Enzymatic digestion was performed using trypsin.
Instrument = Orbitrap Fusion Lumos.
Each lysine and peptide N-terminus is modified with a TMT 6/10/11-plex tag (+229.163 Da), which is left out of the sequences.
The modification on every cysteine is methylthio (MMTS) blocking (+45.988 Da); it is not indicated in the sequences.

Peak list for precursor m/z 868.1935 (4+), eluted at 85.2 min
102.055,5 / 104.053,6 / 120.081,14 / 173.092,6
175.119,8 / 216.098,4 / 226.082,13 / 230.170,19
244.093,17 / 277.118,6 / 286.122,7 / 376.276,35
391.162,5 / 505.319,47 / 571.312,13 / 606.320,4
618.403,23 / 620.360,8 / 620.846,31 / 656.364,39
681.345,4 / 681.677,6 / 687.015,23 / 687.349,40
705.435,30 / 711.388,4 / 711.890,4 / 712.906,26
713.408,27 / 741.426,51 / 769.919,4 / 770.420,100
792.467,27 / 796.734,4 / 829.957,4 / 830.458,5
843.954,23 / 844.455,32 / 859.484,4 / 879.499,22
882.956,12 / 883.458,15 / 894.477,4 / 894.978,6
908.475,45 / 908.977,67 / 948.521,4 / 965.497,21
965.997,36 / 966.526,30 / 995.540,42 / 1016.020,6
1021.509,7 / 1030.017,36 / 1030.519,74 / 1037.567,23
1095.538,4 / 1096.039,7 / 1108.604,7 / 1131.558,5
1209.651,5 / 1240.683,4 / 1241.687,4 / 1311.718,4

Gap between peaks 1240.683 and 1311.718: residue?
With a residue mass of 71.037, alanine (A) matches the gap of 71.035.

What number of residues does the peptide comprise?
Residues: 25.

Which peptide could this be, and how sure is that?
EKLCYVALDFENEMATAASSSSLEK (high)

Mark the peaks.
* 102.055 = Imm-E
* 104.053 = Imm-M
* 120.081 = Imm-F
* 173.092 = int(AT)
* 216.098 = int(EN-CO)
* 226.082 = int(EN-H2O)
* 230.170 = tag ion
* 244.093 = int(EN)
* 277.118 = int(FE)
* 376.276 = y1
* 391.162 = int(FEN)
* 505.319 = y2
* 571.312 = b5^2
* 618.403 = y3
* 620.846 = b6^2
* 656.364 = b7^2
* 705.435 = y4
* 712.906 = b8^2
* 713.408 = b8^2 M+1
* 770.420 = b9^2
* 792.467 = y5
* 843.954 = b10^2
* 844.455 = b10^2 M+1
* 879.499 = y6
* 908.475 = b11^2
* 908.977 = b11^2 M+1
* 948.521 = y7-H2O
* 965.497 = b12^2
* 965.997 = b12^2 M+1
* 966.526 = y7
* 1021.509 = b13-NH3^2
* 1030.017 = b13^2
* 1030.519 = b13^2 M+1
* 1037.567 = y8
* 1095.538 = b14^2
* 1096.039 = b14^2 M+1
* 1108.604 = y9
* 1209.651 = y10
* 1240.683 = b6
* 1241.687 = b6 M+1
* 1311.718 = b7

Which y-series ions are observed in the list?
y1, y2, y3, y4, y5, y6, y7, y8, y9 and y10.

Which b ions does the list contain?
b5, b6, b7, b8, b9, b10, b11, b12, b13 and b14.

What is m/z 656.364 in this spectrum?
The identity of the m/z 656.364 peak is b7^2: the first 7 residues (EKLCYVA), charge 2+.

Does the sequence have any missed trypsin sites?
The peptide has 1, after K2.